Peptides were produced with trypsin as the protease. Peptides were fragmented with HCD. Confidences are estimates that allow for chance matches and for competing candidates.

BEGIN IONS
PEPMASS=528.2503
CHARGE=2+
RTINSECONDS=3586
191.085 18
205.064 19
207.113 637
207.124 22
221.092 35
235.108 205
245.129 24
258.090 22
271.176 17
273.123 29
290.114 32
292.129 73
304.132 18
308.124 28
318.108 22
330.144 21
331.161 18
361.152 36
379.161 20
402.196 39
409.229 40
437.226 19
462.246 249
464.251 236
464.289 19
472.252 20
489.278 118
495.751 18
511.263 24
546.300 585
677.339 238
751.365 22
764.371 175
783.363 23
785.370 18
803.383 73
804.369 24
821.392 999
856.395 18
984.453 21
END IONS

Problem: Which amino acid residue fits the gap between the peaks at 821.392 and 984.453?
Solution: Gap of 163.061 observed, consistent with residue mass 163.063 for tyrosine (Y).

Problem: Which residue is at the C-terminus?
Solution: Arginine (R)

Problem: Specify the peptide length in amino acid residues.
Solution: The peptide has 11 residues.

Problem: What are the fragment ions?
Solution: 489.278 (y5) | 546.300 (y6) | 677.339 (y7) | 764.371 (y8) | 821.392 (y9) | 984.453 (y10) | 235.108 (b2) | 292.129 (b3) | 379.161 (b4) | 271.176 (y2-NH3) | 472.252 (y5-NH3) | 803.383 (y9-H2O) | 804.369 (y9-NH3) | 402.196 (y9-H2O++) | 361.152 (b4-H2O) | 207.113 (a2) | 221.092 (int. YG) | 290.114 (int. YGS-H2O) | 308.124 (int. YGS)

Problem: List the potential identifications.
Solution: AYGSMGGGSLR
Est. probability: 99%

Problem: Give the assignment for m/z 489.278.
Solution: Peak m/z 489.278 -> y5: the last 5 residues (GGSLR), charge 1+.

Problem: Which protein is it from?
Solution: Bacteriochlorophyll c-binding protein (csmA, P0A314), residues 47 to 57.